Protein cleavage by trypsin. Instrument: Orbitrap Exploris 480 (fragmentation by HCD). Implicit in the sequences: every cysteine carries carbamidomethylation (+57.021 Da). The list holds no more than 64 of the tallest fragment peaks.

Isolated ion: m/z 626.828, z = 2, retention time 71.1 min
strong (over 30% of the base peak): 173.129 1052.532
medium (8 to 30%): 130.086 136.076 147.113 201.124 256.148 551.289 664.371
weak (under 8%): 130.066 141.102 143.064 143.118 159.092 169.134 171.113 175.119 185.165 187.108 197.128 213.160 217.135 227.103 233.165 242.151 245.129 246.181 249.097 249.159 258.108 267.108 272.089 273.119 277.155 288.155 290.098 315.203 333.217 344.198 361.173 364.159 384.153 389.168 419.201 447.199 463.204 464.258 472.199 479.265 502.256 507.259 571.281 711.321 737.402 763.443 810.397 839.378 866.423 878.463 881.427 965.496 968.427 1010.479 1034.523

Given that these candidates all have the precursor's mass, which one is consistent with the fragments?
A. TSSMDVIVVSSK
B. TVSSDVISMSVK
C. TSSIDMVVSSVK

Option B: TVSSDVISMSVK. Matching b and y ions: 1 for A, 12 for B and 3 for C.

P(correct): 0.99
Peak identities: 130.09 [y1-NH3+], 147.11 [y1+], 173.13 [a2+], 185.17 [internal-VI-CO], 187.11 [internal-VS], 201.12 [b2+], 213.16 [internal-VI], 246.18 [y2+], 272.09 [internal-SSD-H2O], 288.16 [b3+], 290.10 [internal-SSD], 315.20 [y3-H2O+], 333.22 [y3+], 389.17 [internal-VSSD], 464.26 [y4+], 472.20 [b5-H2O+], 551.29 [y5+], 571.28 [b6-H2O+], 664.37 [y6+], 763.44 [y7+], 878.46 [y8+], 965.50 [y9+], 1034.52 [y10-H2O+], 1052.53 [y10+]